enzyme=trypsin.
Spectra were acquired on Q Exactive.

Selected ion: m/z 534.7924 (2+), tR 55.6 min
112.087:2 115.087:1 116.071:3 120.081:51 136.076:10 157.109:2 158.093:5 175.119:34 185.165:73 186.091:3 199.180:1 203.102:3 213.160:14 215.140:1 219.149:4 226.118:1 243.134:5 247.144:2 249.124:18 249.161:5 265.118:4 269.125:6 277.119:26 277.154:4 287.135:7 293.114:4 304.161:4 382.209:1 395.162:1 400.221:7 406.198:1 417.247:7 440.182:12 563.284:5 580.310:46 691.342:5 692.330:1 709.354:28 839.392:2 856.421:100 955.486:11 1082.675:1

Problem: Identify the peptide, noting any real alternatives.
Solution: LVFEYLER
Estimated probability: 99%

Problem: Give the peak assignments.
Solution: immonium R-NH3 112.087; immonium F 120.081; immonium Y 136.076; y1-H2O 157.109; y1-NH3 158.093; y1 175.119; a2 185.165; b2 213.160; LE-CO internal 215.140; VF-CO internal 219.149; LE internal 243.134; VF internal 247.144; FE-CO internal 249.124; YL-CO internal 249.161; EY-CO internal 265.118; FE internal 277.119; YL internal 277.154; y2-NH3 287.135; EY internal 293.114; y2 304.161; y3-NH3 400.221; EYL internal 406.198; y3 417.247; FEY internal 440.182; y4-NH3 563.284; y4 580.310; y5-H2O 691.342; y5-NH3 692.330; y5 709.354; y6-NH3 839.392; y6 856.421; y7 955.486

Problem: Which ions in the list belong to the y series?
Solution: y1, y2, y3, y4, y5, y6 and y7.

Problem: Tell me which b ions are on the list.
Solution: b2.

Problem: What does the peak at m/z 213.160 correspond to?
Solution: The peak at m/z 213.160 is b2: the first 2 residues (LV), charge 1+.